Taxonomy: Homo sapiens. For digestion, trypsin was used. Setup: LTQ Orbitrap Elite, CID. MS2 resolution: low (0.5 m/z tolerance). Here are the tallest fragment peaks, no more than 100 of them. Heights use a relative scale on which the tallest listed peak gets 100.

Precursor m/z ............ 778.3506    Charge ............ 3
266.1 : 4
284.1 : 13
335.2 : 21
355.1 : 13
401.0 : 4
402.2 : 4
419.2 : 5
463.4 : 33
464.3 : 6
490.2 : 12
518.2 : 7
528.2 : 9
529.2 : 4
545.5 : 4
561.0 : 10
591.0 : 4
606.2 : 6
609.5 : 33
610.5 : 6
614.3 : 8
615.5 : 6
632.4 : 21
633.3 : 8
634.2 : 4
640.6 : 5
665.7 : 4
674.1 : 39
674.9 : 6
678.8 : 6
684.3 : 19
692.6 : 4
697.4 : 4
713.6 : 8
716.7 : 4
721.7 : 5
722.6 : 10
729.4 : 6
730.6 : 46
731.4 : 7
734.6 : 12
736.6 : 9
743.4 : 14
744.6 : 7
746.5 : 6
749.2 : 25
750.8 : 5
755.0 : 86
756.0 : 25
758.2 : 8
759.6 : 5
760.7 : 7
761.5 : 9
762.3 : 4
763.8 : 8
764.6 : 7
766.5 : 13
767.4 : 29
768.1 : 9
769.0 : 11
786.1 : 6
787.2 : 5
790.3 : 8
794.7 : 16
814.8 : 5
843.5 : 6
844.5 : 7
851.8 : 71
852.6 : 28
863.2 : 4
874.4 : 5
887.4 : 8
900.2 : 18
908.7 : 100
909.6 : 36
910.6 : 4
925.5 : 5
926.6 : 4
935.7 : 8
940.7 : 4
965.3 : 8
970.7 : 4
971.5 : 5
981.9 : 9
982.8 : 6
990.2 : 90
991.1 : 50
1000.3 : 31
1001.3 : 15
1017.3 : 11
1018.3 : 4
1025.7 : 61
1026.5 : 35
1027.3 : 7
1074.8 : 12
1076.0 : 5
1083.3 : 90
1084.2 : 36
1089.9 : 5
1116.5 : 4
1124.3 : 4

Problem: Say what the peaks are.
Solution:
m/z 335.2: y2 +C[Carbamidomethyl]R
m/z 925.5: y7
m/z 463.4: y7++
m/z 528.2: y8++ +E
m/z 609.5: y9++ +Y
m/z 674.1: y10++ +E
m/z 730.6: y11++ +I
m/z 794.7: y12++ +Q
m/z 908.7: y14++ +NN
m/z 990.2: y15++ +Y
m/z 1025.7: y16++ +A
m/z 684.3: y16+++
m/z 1083.3: y17++ +D
m/z 722.6: y17+++
m/z 755.0: y18+++ +P
m/z 284.1: b3 +APD
m/z 355.1: b4 +A
m/z 518.2: b5 +Y
m/z 874.4: b8 +NNQ
m/z 1116.5: b10 +IE
m/z 935.7: b16++
m/z 1000.3: b17++ +E
m/z 490.2: a5
m/z 632.4: y5 or b6
m/z 851.8: y13++ or b14++

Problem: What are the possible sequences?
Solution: APDAYNNQIEYEHRAPEC[Carbamidomethyl]R [0.99]